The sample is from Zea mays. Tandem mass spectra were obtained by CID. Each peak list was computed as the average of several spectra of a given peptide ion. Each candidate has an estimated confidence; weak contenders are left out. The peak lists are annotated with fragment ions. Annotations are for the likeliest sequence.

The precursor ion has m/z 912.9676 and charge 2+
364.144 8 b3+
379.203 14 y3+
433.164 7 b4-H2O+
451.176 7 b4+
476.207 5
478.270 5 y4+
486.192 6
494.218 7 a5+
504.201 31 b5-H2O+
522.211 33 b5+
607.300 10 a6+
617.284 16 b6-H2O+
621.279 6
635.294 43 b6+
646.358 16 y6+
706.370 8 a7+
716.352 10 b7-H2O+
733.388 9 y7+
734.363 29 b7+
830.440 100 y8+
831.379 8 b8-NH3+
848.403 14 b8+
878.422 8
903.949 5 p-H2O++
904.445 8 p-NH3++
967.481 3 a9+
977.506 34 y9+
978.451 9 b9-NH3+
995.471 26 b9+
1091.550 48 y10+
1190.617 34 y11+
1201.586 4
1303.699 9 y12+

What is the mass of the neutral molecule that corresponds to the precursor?
With 1.00728 as the proton mass, (m/z − 1.00728) × 2 = 1823.921 Da.

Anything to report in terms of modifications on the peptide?
No, none.

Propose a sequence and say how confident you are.
SFESAIVNFPSPAVFGR
ID confidence: near certain, 99%

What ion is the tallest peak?
The peak at m/z 830.440 is the ion y8+, which here means the last 8 residues (PSPAVFGR), charge 1+.